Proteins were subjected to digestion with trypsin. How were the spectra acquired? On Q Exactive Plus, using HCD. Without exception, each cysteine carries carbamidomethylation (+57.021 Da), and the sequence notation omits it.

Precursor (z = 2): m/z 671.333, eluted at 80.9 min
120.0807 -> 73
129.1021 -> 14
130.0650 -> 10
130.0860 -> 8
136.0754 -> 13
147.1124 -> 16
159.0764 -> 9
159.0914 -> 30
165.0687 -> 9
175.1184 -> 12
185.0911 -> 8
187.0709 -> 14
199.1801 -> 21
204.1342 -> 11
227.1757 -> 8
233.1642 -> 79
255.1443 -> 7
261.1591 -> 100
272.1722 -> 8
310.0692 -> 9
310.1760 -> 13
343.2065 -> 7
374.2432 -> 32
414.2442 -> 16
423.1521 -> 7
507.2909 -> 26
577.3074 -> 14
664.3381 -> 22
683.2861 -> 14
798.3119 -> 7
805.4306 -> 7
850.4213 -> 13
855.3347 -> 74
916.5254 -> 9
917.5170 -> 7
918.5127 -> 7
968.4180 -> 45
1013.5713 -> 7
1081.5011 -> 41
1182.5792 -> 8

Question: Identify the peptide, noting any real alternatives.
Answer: LFLIGDEDEYK
Match probability: 0.99
Could also be: none found

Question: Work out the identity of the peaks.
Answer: b2 261.1591; a2 233.1642; y7 855.3347; Imm-F 120.0807; y8 968.4180; y9 1081.5011; b3 374.2432; int. LI-CO 199.1801; y1 147.1124; y1-H2O 129.1021; y5 683.2861; Imm-Y 136.0754; y2 310.1760; int. LI 227.1757; y1-NH3 130.0860; y6 798.3119

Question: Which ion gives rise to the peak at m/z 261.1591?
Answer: The ion observed at m/z 261.1591 is b2. It represents the first 2 residues (LF), charge 1+.

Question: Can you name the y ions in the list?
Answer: y1, y2, y5, y6, y7, y8 and y9.

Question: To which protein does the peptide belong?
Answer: Uncharacterized protein (AXG93_4009s1260, A0A176W413), residues 374 to 384.